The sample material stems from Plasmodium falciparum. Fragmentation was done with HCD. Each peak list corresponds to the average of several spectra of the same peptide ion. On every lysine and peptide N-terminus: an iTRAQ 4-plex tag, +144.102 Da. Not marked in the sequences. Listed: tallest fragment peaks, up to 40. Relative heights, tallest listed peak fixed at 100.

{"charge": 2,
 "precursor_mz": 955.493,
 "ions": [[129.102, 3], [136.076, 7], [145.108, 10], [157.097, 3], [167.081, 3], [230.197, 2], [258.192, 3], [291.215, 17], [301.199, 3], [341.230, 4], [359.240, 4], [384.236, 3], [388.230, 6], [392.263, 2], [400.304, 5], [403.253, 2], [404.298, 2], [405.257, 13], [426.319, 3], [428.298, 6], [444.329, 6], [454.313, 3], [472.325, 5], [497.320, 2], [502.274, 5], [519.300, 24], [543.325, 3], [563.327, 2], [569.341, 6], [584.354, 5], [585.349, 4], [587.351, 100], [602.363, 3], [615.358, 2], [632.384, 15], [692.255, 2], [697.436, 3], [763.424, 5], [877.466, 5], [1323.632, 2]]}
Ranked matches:
- LTLDPSMMNMLNNK - almost certain
Modifications: only the fixed ones; Theoretical neutral mass: 1908.9715 Da; Intensity explained: 78%
Fragment annotation: 145.108 intact tag; 230.197 a1; 258.192 b1; 291.215 y1; 341.230 b2-H2O; 359.240 b2; 388.230 y2-NH3; 405.257 y2; 444.329 a3; 454.313 b3-H2O; 472.325 b3; 502.274 y3-NH3; 519.300 y3; 569.341 b4-H2O; 587.351 b4; 615.358 y4-NH3; 632.384 y4; 692.255 internal-PSMMNM; 763.424 y5; 877.466 y6; 1323.632 y10